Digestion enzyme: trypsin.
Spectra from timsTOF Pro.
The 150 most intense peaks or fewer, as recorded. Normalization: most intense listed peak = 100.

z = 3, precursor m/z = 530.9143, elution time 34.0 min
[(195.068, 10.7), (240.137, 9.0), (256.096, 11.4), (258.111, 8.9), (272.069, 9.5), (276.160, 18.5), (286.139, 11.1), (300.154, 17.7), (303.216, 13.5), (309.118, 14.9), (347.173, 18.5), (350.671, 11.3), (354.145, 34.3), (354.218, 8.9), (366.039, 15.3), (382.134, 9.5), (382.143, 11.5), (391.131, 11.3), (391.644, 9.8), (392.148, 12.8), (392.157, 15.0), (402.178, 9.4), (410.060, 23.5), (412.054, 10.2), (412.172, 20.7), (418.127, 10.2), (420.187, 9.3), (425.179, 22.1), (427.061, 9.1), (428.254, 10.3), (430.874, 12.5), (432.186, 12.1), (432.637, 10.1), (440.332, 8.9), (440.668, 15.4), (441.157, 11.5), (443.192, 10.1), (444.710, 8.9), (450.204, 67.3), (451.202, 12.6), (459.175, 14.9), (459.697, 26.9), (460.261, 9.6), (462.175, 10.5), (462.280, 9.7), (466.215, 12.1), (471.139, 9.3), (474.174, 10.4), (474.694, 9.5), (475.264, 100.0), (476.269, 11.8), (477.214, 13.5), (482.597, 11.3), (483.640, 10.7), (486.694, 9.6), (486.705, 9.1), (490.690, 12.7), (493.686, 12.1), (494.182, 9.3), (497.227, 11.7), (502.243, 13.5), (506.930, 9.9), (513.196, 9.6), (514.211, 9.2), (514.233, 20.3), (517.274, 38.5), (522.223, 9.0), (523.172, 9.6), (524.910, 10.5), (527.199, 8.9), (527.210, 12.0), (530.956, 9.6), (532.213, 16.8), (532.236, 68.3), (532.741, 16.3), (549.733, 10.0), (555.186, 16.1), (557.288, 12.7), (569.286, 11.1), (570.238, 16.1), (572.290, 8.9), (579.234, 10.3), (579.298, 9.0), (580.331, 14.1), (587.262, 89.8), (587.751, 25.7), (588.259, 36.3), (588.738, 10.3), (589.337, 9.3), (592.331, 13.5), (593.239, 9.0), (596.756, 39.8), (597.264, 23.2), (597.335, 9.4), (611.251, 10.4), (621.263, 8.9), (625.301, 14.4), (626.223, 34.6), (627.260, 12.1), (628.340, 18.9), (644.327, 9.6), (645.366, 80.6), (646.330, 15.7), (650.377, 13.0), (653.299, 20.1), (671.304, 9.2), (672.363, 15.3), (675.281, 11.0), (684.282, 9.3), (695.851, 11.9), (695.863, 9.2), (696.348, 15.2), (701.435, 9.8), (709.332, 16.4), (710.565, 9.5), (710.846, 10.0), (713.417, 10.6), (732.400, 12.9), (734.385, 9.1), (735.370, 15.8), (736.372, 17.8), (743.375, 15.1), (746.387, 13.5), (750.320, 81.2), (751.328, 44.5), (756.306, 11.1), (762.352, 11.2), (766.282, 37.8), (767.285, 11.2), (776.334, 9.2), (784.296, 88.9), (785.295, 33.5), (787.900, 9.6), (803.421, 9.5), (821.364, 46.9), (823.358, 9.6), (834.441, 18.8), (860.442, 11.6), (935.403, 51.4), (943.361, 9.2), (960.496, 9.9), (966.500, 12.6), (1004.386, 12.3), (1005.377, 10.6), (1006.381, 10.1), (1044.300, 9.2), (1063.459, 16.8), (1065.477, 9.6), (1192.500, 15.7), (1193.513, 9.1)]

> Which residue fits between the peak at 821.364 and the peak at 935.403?
The spacing of 114.039 matches asparagine (N), whose residue mass is 114.043.

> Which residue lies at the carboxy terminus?
Lysine [K].

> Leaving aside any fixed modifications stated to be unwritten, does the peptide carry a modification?
Yes. Modification list: propionamide on C12.

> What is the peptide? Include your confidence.
GDLLEGANAYHC[+71.0371]EK
Probability correct: 0.99

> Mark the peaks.
- 587.26: y4
- 750.32: y5
- 450.20: y3
- 935.40: y7
- 821.36: y6
- 751.33: y5 13C
- 596.76: y10^2+
- 459.70: y7-NH3^2+
- 587.75: y10-H2O^2+
- 653.30: y11^2+
- 276.16: y2
- 300.15: LEG internal
- 1063.46: y9
- 570.24: y4-NH3
- 1192.50: y10
- 432.19: y3-H2O
- 441.16: HC[+71.0371]E internal
- 286.14: b3
- 524.91: prec-H2O^3+
- 402.18: y6-H2O^2+
- 420.19: ANAY internal
- 1193.51: y10 13C
- 258.11: EGA internal